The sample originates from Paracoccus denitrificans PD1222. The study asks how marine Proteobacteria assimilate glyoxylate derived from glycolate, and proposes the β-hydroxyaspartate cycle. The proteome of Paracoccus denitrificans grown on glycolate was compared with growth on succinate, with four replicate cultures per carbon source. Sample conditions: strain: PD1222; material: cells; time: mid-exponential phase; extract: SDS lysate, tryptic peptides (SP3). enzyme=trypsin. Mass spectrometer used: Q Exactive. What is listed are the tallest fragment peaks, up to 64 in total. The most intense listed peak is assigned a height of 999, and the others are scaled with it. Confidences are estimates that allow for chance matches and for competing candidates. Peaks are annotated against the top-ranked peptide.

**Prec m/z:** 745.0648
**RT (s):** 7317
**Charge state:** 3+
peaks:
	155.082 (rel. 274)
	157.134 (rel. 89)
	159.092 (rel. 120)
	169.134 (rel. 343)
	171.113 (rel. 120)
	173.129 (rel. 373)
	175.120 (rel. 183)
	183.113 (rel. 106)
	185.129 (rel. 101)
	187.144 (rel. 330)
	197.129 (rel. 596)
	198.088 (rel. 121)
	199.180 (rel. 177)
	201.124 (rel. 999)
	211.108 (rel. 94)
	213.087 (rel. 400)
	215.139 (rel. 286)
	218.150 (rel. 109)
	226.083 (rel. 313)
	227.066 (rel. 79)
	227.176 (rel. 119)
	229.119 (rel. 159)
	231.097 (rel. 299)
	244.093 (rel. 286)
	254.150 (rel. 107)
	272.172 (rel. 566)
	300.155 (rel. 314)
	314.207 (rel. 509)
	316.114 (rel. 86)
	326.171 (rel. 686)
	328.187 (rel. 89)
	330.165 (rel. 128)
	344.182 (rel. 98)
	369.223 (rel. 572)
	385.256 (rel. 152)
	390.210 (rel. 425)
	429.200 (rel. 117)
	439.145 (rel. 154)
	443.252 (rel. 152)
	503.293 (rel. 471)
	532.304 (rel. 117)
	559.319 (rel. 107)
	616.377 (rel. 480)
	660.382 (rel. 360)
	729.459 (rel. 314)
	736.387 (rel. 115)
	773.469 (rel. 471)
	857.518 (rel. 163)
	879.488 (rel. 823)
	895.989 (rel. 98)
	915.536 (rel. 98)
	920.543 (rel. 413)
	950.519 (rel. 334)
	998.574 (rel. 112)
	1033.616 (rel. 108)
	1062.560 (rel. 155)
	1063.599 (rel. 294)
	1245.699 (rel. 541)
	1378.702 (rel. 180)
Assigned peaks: y1 +R = 175.120 | y2 +P = 272.172 | y3 +P = 369.223 | y7 = 879.488 | y8 +A = 950.519 | y9 +L = 1063.599 | y9++ = 532.304 | y12 +DEA = 1378.702 | y16++ = 895.989 | b2 +IT = 215.139 | b3 +E = 344.182 | b4 +V = 443.252 | y10-NH3++ = 559.319 | b2-H2O = 197.129 | b3-H2O = 326.171 | a2 = 187.144 | int(LDA) = 300.155 | int(DEA) = 316.114 | int(VLD) = 328.187 | int(TEV) = 330.165 | int(AIDE) = 429.200
Best hit: ITEVLDAIDEALAPHLYPPR
Match confidence: 0.99
Formula: C102H161N25O31 | Precursor error: -2.9 ppm | Explained intensity: 39% | Source protein: DNA topoisomerase 1 (topA, A1AZS7) | Species: Paracoccus denitrificans | Order not fixed by the main ion series: I1-T2, L5-I8, D9-A11, P14-Y17